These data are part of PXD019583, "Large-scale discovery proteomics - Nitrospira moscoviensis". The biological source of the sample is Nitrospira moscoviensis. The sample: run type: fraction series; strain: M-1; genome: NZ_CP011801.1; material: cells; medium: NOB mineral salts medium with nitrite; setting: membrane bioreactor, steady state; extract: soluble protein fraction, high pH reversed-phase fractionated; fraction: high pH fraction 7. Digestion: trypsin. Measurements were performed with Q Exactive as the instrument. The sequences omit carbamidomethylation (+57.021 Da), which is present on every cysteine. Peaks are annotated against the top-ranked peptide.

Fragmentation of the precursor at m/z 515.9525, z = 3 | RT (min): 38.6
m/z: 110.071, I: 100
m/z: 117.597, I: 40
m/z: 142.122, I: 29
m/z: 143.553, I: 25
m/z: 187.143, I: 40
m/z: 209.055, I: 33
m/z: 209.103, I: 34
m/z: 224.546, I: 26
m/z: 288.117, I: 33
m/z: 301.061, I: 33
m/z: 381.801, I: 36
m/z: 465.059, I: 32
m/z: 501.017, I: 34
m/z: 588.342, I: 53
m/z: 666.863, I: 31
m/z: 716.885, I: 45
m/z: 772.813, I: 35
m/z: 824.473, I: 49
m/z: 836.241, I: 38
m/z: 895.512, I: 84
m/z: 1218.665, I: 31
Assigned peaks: immonium H 110.071; a2 187.143; int HA 209.103; int TDA 288.117; y6 588.342; y14++ 716.885; y8 824.473; y9 895.512
ID: ITDALHAHVAALASR
Confidence: probable
Elemental formula: C67H112N22O20 | Monoisotopic mass: 1544.8423 Da | Mass error: -4.3 ppm | Bond coverage: 4 of 14 | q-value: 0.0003 | Order taken from the database: T2-H6, H8-V9, A10-R15